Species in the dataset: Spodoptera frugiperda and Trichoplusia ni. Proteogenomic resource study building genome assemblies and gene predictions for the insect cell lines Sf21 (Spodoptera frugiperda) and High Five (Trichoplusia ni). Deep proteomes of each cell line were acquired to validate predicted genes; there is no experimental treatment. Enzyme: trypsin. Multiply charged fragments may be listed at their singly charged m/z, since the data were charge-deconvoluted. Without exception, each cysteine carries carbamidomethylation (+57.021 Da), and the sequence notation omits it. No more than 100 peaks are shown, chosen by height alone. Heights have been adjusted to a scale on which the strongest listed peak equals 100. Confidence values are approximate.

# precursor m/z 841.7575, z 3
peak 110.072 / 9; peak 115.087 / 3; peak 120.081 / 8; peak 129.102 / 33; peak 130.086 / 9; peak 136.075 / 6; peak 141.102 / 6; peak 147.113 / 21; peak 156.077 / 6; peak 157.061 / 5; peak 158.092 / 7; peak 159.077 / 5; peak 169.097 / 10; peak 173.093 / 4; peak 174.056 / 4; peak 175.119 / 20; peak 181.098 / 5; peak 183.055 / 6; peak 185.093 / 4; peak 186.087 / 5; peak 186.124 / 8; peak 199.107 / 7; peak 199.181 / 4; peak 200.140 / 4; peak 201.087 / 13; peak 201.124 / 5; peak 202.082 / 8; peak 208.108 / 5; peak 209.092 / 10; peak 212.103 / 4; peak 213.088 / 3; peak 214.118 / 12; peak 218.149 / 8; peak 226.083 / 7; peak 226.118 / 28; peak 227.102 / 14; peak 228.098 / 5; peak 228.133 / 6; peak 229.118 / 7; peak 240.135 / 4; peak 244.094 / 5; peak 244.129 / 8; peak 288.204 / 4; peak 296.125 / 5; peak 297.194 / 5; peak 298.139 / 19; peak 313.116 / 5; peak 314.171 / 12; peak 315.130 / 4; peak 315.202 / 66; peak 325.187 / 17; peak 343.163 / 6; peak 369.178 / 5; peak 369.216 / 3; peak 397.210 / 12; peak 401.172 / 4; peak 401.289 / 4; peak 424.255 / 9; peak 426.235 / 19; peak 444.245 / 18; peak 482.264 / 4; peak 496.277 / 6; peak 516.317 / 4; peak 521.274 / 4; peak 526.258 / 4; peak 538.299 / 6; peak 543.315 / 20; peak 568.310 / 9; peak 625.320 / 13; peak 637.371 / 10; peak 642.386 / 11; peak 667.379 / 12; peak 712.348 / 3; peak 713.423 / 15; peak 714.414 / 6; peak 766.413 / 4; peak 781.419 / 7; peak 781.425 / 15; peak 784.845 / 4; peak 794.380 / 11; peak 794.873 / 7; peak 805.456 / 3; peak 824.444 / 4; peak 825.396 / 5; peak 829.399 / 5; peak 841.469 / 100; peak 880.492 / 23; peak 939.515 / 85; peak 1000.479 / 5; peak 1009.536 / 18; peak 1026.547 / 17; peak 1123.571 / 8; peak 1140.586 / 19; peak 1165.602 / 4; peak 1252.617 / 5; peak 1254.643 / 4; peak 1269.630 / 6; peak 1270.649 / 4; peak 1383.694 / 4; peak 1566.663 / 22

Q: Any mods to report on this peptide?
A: Negative.

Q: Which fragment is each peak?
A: 147.113: y1+, 218.149: y2+, 315.202: y3+, 444.245: y4+, 543.315: y5+, 642.386: y6+, 713.423: y7+, 939.515: y9+, 1026.547: y10+, 1140.586: y11+, 1269.630: y12+, 244.129: b2+, 568.310: b5+, 667.379: b6+, 781.419: b7+, 880.492: b8+, 1009.536: b9+, 1254.643: b12+, 1383.694: b13+, 129.102: y1-H2O+, 130.086: y1-NH3+, 200.140: y2-H2O+, 201.124: y2-NH3+, 297.194: y3-H2O+, 426.235: y4-H2O+, 824.444: y8-H2O+, 1123.571: y11-NH3+, 1252.617: y12-NH3+, 226.118: b2-H2O+, 227.102: b2-NH3+, 325.187: b6-H2O++, 141.102: int. PA-CO, 159.077: int. SA, 169.097: int. PA, 173.093: int. AE-CO, 185.093: int. SP, 186.124: int. VN-CO, 201.087: int. AE, 202.082: int. NS, 214.118: int. VN, 226.083: int. EN-H2O, 228.133: int. QV, 229.118: int. VE, 244.094: int. EN, 298.139: int. PEA, 315.130: int. AEN, 343.163: int. NVE, 397.210: int. PEAV, 424.255: int. PQVV, 496.277: int. PEAVV, 538.299: int. PQVVN, 625.320: int. PEAVVE, 637.371: int. PQVVNV

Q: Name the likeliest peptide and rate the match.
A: DKPQVVNVESSAENSPEAVVEPAK [high]

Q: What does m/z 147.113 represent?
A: mz=147.113; ion=y1+; description=the last residue (K), charge 1+